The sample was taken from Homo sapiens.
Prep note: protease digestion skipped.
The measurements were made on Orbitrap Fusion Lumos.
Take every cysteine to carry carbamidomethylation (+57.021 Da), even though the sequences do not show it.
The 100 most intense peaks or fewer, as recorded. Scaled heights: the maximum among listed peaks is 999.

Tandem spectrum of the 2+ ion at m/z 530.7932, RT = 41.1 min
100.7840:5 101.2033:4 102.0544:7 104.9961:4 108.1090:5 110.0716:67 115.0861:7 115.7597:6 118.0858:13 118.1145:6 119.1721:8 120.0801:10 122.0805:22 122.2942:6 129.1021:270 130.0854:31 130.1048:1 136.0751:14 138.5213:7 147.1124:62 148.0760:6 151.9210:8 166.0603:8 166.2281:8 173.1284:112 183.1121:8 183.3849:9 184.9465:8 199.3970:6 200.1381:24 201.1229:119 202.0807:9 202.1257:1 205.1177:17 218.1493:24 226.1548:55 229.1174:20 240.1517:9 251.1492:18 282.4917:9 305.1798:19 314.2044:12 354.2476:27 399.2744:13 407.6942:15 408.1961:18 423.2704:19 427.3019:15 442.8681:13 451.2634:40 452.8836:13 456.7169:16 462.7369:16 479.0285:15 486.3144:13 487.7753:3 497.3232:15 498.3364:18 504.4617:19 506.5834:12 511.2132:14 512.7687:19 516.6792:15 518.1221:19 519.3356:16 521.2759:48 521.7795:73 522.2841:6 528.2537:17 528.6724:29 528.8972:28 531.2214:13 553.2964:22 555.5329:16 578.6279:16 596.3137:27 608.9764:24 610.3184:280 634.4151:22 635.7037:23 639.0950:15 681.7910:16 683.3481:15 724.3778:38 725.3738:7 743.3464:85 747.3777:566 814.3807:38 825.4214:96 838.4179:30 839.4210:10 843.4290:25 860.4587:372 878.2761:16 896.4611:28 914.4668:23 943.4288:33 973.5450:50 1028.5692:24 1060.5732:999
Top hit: SLLHGTFSAK
Confidence: 0.99
Next best: none
Modifications: none
Formula: C48H77N13O14
Calculated mass: 1059.5713 Da
Mass error: +0.5 ppm
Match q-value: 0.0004
Protein match: tRNA (adenine(58)-N(1))-methyltransferase non-catalytic subunit TRM6 (TRMT6, Q9UJA5)
Taxon: Homo sapiens
Measured neutral mass: 1059.572 Da
Peaks accounted for: 1060.5732 (prec), 747.3777 (y7), 860.4587 (y8), 610.3184 (y6), 129.1021 (y1-18), 201.1229 (b2), 173.1284 (a2), 825.4214 (b8-18), 110.0716 (immonium H), 147.1124 (y1), 973.5450 (y9), 451.2634 (b4), 130.0854 (y1-17), 896.4611 (b9-18), 843.4290 (b8), 200.1381 (y2-18), 218.1493 (y2), 914.4668 (b9), 553.2964 (y5), 423.2704 (a4), 305.1798 (y3), 251.1492 (internal-LH), 314.2044 (b3), 120.0801 (immonium F), 183.1121 (b2-18), 202.1257 (b2+i), 130.1048 (y1-18+i)